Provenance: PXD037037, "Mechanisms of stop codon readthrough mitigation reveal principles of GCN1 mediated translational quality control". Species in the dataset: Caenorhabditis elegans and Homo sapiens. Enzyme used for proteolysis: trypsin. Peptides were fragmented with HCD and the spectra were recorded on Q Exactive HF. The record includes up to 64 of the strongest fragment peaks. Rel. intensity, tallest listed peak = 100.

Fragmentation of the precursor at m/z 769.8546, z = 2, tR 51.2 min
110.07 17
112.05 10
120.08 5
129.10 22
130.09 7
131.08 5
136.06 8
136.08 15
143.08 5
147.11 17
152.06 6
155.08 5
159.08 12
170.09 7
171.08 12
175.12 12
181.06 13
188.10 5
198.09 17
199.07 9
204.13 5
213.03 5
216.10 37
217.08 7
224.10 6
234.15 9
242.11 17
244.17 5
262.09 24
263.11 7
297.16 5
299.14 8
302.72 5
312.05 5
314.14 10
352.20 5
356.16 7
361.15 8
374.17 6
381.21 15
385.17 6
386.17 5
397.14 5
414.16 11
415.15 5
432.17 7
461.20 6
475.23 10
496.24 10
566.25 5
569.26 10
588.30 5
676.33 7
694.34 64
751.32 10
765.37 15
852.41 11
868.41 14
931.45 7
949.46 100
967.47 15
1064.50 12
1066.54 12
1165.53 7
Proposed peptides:
- ASTNTDPSAPTDFSK	confident, 99%
Chemical formula: C64H99N17O27
Monoisotopic mass: 1537.6896 Da
Mass error: +3.3 ppm
Cleavages seen: 11 of 14
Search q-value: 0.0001
Protein match: Histone RNA hairpin-binding protein (cdl-1, Q09599)
Position in protein: 349-363
Stretches of unproven order: A1-S2, T3-N4, P10-T11
Matched peaks: imm. F at 120.08, y1-H2O at 129.10, y1-NH3 at 130.09, a2 at 131.08, y1 at 147.11, b2 at 159.08, internal TN-CO at 188.10, internal TN-H2O at 198.09, internal TD-H2O at 199.07, internal TN at 216.10, internal TD at 217.08, y2 at 234.15, b3-H2O at 242.11, internal TDP at 314.14, b4-H2O at 356.16, b4 at 374.17, y3 at 381.21, internal APTD at 385.17, internal TNTD at 432.17, internal PTDF at 461.20, y9^2+ at 475.23, y4 at 496.24, internal PSAPTD at 569.26, y6-H2O at 676.33, y6 at 694.34, y7 at 765.37, y8 at 852.41, y9-H2O at 931.45, y9 at 949.46, y10 at 1064.50, y11 at 1165.53